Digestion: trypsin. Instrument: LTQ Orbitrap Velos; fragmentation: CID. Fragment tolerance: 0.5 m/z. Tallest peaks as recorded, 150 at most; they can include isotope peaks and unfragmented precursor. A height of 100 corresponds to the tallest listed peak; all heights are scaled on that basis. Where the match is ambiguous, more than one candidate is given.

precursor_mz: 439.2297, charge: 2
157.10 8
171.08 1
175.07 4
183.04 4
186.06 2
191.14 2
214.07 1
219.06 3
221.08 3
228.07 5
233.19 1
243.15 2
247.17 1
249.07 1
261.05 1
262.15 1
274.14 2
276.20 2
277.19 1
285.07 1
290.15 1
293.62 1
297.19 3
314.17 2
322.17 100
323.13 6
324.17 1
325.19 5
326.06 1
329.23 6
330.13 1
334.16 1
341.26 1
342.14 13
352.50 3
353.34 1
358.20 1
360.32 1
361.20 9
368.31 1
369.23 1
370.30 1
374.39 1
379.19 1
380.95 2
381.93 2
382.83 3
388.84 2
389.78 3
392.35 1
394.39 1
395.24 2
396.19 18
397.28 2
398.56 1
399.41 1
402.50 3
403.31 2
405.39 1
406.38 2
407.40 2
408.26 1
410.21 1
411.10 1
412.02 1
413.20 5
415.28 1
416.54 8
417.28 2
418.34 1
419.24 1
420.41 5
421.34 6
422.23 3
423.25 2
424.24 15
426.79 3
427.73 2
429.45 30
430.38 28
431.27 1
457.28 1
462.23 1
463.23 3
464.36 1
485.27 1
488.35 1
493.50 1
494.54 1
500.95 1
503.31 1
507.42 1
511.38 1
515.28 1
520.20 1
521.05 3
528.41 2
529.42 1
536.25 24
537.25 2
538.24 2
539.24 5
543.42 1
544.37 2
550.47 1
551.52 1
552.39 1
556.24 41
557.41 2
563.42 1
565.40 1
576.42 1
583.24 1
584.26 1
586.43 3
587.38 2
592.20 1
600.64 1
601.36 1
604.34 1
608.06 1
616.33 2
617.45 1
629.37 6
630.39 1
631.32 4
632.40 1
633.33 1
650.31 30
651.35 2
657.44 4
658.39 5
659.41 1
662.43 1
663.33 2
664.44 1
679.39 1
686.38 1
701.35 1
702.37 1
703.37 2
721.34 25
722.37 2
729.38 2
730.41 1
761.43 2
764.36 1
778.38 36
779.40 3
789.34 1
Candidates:
#1 VGANVDFR, probability 95%
Modified residues: none
Molecular formula: C38H60N12O12
Intensity explained: 53%
Bond coverage: 6 of 7
Measured neutral mass: 876.445 Da
Stretches of unproven order: V5-D6
Assignments:
175.07 → y1
228.07 → b3
314.17 → a4
322.17 → y2
325.19 → b4-NH3
342.14 → b4
361.20 → y6 2+
413.20 → a5
424.24 → b5-NH3
536.25 → y4
537.25 → y4 isotope
539.24 → b6-NH3
556.24 → b6
557.41 → b6 isotope
650.31 → y5
651.35 → y5 isotope
721.34 → y6
722.37 → y6 isotope
778.38 → y7
779.40 → y7 isotope